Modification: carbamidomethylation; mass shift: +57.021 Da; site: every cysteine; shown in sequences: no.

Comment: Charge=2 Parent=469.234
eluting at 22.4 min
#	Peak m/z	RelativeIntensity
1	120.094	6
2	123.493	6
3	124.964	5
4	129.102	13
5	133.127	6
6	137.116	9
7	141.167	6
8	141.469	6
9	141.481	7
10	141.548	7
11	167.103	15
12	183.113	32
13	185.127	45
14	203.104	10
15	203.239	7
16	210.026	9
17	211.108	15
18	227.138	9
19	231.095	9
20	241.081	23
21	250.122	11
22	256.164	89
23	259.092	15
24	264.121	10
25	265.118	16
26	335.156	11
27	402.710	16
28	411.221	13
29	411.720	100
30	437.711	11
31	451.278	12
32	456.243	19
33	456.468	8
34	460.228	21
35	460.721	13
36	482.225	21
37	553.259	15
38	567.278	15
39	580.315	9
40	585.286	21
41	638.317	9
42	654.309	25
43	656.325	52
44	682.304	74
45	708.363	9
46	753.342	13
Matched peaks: 185.127: y1+ | 256.164: y2+ | 265.118: b2-NH3+ | 402.710: y7-H2O++ | 411.720: y7++ | 456.243: y4+ | 460.228: p-H2O++ | 460.721: p-NH3++ | 482.225: b4+ | 553.259: b5+ | 567.278: y5-H2O+ | 585.286: y5+ | 638.317: y6-H2O+ | 654.309: a6+ | 656.325: y6+ | 682.304: b6+ | 753.342: b7+
Peptide: DR(+10.01)AEAEAR(+10.01)
Estimated confidence: 0.99
Mods: a heavy SILAC label on R2 and a heavy SILAC label on R8
Calculated mass: 936.4528 Da
Share of listed intensity explained: 65%
Bonds covered: 7 of 7
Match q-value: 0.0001
Neutral mass: 936.453 Da

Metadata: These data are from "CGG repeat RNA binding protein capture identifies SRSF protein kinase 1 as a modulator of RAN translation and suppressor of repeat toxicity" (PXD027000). Taxonomy: Homo sapiens. Digestion protease: trypsin. Note that the data were acquired on Orbitrap Fusion with HCD fragmentation.